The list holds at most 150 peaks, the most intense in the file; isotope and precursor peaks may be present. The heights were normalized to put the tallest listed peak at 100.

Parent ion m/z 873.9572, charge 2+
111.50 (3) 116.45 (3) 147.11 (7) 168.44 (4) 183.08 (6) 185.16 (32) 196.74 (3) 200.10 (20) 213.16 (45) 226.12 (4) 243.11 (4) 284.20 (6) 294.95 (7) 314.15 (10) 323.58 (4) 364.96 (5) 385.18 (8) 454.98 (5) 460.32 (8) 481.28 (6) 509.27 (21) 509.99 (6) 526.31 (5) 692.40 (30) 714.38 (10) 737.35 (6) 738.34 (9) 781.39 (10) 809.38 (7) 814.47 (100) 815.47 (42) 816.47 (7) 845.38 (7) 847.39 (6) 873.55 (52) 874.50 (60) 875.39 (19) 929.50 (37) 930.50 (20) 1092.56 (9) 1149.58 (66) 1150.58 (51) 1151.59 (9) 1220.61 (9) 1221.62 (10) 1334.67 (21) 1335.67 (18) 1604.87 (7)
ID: VLAQNAGYDPQETLVK isolated at M+1
Confidence: good
Formula: C77H124N20O26; Bonds covered: 10 of 15; Source protein: T-complex protein 1 subunit zeta-2 (CCT6B, Q92526); Protein positions: 450-465; Species: Homo sapiens; Neutral mass: 1745.900 Da (M+1 peak); Residues whose order the peaks leave open: V1-L2, P10-E12, T13-V15
Annotation:
y1	147.11
y4	460.32
y7	814.47
y8	929.50
y9	1092.56
y10	1149.58
y11	1220.61
y12	1334.67
b2	213.16
b3	284.20
b5-NH3	509.27
a2	185.16
internal-AQ	200.10
internal-PQ	226.12
internal-QN	243.11
internal-AQN	314.15
internal-AQNA	385.18
y7 M+1	815.47
y7 M+2	816.47
y8 M+1	930.50
y10 M+1	1150.58
y10 M+2	1151.59
y11 M+1	1221.62
y12 M+1	1335.67

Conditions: The specimen is from Homo sapiens. For digestion, trypsin was used. These are HCD spectra.